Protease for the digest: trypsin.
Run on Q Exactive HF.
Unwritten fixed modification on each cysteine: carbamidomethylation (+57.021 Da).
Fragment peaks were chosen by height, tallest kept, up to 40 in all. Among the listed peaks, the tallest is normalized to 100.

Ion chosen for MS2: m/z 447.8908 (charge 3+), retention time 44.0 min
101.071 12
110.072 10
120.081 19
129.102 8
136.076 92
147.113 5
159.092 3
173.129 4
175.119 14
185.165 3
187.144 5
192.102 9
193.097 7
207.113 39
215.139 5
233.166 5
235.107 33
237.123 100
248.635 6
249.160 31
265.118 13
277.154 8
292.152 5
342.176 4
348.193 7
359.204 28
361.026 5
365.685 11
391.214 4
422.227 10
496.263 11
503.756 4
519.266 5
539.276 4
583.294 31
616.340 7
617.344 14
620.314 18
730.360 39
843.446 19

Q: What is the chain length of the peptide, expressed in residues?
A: 11 residues in total.

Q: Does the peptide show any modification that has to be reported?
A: Modifications to report: none.

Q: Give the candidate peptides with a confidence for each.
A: TYAYLFSHPSR
Certainty: firm, 99%

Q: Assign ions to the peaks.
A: immonium H at 110.072 | immonium F at 120.081 | immonium Y at 136.076 | y1 at 175.119 | internal-YA-CO at 207.113 | internal-YA at 235.107 | a2 at 237.123 | y4^2 at 248.635 | internal-YL-CO at 249.160 | b2 at 265.118 | internal-YL at 277.154 | y5^2 at 292.152 | y3-NH3 at 342.176 | internal-AYL at 348.193 | y3 at 359.204 | y6^2 at 365.685 | y7^2 at 422.227 | y4 at 496.263 | y8^2 at 503.756 | y9^2 at 539.276 | y5 at 583.294 | y6 at 730.360 | y7 at 843.446

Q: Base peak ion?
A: The signal at m/z 237.123 corresponds to a2, namely the first 2 residues (TY), charge 1+, minus CO.